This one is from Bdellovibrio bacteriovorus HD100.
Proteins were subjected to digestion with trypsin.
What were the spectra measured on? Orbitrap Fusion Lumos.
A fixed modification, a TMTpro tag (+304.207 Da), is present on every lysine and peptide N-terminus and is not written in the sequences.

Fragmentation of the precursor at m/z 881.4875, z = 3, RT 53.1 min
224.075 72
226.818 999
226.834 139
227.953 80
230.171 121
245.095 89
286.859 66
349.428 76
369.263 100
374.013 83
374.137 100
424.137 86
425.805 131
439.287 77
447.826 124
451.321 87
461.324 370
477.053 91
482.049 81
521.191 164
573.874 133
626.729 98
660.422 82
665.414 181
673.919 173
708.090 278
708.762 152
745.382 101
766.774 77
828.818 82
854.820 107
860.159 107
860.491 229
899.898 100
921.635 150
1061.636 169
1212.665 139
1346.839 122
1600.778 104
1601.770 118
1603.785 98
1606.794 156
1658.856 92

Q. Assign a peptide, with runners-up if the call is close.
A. KLAPQAEVKDEPM(ox)EE
Chance of being right: 99%

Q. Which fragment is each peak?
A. {"b3^2": 461.324, "p-CH4SO^3 M+1": 860.491, "b7-NH3^2": 665.414, "b7^2": 673.919, "b11^2": 1061.636, "y4": 521.191, "b3": 921.635, "b5^2": 573.874, "b2^2": 425.805, "b7": 1346.839, "p-CH4SO^3": 860.159, "b1^2": 369.263, "EPM(ox) internal": 374.137, "y3": 424.137}

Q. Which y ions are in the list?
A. y3 and y4.

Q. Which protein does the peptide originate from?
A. Uncharacterized protein (Bd0944, Q6MPB4), residues 71 to 85.

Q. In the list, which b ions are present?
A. b1, b2, b3, b5, b7 and b11.

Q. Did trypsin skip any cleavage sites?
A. 2; cleavage was missed after K1 and K9.